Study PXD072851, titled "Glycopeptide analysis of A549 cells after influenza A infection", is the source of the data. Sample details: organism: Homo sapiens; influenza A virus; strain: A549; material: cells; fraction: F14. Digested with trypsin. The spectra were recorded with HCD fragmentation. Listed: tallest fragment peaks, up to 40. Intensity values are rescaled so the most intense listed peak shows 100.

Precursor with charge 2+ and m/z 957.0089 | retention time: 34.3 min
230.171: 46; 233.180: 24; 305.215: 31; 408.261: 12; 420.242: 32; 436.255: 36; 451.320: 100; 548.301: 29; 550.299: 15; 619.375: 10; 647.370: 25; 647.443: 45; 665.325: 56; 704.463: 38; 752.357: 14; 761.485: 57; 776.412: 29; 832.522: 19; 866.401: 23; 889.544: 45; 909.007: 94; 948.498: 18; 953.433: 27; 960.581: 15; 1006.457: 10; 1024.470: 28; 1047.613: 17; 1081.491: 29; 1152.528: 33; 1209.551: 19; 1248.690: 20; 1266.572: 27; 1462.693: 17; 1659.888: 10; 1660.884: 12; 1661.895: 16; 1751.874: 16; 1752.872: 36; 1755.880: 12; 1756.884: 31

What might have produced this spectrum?
[+304.2071]-MNDSNSAGAGGPVK[+304.2071]
ID confidence: 0.99

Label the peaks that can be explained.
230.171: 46 unassigned; 233.180: 24 unassigned; 305.215: 31 cleaved tag; 408.261: 12 a1; 420.242: 32 unassigned; 436.255: 36 b1; 451.320: 100 y1; 548.301: 29 unassigned; 550.299: 15 b2; 619.375: 10 unassigned; 647.370: 25 unassigned; 647.443: 45 y3; 665.325: 56 b3; 704.463: 38 y4; 752.357: 14 b4; 761.485: 57 y5; 776.412: 29 unassigned; 832.522: 19 y6; 866.401: 23 b5; 889.544: 45 y7; 909.007: 94 unassigned; 948.498: 18 precursor-NH3++; 953.433: 27 b6; 960.581: 15 y8; 1006.457: 10 b7-H2O; 1024.470: 28 b7; 1047.613: 17 y9; 1081.491: 29 b8; 1152.528: 33 b9; 1209.551: 19 b10; 1248.690: 20 y11; 1266.572: 27 b11; 1462.693: 17 b13; 1659.888: 10 unassigned; 1660.884: 12 unassigned; 1661.895: 16 unassigned; 1751.874: 16 unassigned; 1752.872: 36 unassigned; 1755.880: 12 unassigned; 1756.884: 31 unassigned

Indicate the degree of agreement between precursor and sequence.
Taking 957.0058 as the calculated m/z, the error equals +3.3 ppm.

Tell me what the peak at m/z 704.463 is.
Ion y4 is the peak at m/z 704.463: the last 4 residues (GPVK), charge 1+.

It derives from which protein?
Ras-related protein Rab-8B (RAB8B, Q92930, Homo sapiens), residues 177 to 190.

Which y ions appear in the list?
y1, y3, y4, y5, y6, y7, y8, y9 and y11.